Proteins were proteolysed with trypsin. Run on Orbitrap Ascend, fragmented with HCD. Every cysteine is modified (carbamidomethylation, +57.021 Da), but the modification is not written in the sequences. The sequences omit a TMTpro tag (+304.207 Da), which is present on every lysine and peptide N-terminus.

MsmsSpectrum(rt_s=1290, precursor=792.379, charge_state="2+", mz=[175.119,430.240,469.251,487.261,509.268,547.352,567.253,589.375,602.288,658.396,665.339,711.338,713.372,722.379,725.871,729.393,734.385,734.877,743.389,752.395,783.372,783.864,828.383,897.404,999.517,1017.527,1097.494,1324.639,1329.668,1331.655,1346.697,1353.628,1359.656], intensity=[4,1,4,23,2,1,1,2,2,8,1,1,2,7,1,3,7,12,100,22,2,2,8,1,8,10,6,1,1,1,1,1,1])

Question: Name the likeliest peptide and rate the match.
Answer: GARS(+79.97)PEDGPSAR
Estimated confidence: 99%

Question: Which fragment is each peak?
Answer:
743.39,parent-98^2+
487.26,y5
999.52,b7-98
828.38,y8
658.40,b4-98
1097.49,b7
469.25,y5-18
175.12,y1
783.86,parent-17^2+
783.37,parent-18^2+
602.29,y6
589.38,b3
897.40,y9-98
430.24,y4

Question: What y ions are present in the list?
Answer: y1, y4, y5, y6 and y8.

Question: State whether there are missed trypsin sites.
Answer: No cut occurred after R3, so the count is 1.

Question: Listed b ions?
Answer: b3 and b7.

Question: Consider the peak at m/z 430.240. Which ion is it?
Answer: The signal at m/z 430.240 corresponds to y4, namely the last 4 residues (PSAR), charge 1+.